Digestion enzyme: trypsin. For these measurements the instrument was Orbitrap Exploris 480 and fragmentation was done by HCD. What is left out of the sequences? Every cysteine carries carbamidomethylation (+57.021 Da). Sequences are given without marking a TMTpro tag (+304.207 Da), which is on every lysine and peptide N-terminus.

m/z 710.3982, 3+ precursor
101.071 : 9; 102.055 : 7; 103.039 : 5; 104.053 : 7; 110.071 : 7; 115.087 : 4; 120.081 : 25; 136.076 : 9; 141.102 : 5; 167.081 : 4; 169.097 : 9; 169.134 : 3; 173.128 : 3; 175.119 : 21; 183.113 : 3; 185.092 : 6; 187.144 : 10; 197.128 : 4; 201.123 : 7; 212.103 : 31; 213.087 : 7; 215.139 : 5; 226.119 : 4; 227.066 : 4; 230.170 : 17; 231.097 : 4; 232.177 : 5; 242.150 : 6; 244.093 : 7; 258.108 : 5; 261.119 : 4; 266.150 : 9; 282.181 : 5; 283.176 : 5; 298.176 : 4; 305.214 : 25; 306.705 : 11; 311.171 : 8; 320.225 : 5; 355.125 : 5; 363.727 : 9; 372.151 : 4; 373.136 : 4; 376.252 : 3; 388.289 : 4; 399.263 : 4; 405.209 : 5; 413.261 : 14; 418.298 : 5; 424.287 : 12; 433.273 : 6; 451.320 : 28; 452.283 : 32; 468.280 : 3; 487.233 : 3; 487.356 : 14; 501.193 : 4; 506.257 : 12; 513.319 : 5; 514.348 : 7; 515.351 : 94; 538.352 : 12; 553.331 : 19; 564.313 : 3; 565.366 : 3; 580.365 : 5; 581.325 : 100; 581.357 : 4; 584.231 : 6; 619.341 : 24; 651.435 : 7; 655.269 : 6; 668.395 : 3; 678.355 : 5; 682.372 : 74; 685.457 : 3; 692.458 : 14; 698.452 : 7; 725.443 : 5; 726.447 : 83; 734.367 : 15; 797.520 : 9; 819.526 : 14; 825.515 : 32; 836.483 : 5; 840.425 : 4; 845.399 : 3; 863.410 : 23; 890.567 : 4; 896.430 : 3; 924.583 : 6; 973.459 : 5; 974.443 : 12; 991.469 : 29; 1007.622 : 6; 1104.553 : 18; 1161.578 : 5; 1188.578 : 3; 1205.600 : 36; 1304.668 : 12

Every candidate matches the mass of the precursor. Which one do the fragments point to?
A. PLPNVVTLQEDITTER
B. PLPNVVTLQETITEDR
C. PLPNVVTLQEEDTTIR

A, namely PLPNVVTLQEDITTER.

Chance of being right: 99%
Assignments: 175.12 y1; 405.21 y3; 506.26 y4; 619.34 y5; 734.37 y6; 863.41 y7; 991.47 y8; 1104.55 y9; 1205.60 y10; 1304.67 y11; 515.35 b2; 726.45 b4; 825.52 b5; 924.58 b6; 845.40 y7-H2O; 973.46 y8-H2O; 974.44 y8-NH3; 487.23 y8-H2O++; 1188.58 y10-NH3; 1007.62 b7-H2O; 487.36 a2; 698.45 a4; 797.52 a5; 311.17 int(PNV); 355.13 int(QED-H2O); 373.14 int(QED); 101.07 immonium Q; 102.06 immonium E; 305.21 whole tag